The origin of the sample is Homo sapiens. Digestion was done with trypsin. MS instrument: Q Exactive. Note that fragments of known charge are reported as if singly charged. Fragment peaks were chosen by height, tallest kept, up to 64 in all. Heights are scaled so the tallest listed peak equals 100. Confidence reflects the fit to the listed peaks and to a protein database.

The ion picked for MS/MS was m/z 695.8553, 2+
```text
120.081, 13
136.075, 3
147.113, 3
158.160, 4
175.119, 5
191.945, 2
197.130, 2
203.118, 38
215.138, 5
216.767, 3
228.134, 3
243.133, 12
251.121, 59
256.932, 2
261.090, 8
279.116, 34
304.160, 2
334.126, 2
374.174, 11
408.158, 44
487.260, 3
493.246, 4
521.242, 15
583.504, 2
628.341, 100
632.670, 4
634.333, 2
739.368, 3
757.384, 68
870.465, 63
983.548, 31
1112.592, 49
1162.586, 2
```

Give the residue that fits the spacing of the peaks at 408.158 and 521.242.
The gap comes to 113.084. The residue that fits is leucine or isoleucine (L/I), residue mass 113.084.

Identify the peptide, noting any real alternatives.
FMELLEPLNER
Estimated probability: 0.99
Other contenders: none

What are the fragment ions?
120.081 (imm. F), 175.119 (y(1)), 215.138 (EL-CO internal), 228.134 (LN internal), 243.133 (EL internal), 251.121 (a(2)), 261.090 (ME internal), 279.116 (b(2)), 304.160 (y(2)), 374.174 (MEL internal), 408.158 (b(3)), 487.260 (MELL internal), 493.246 (a(4)), 521.242 (b(4)), 628.341 (y(5)), 739.368 (y(6)-H2O), 757.384 (y(6)), 870.465 (y(7)), 983.548 (y(8)), 1112.592 (y(9))

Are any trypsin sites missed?
Zero missed sites.

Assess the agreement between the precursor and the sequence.
m/z calculated: 695.8554. Resulting error: -0.1 ppm.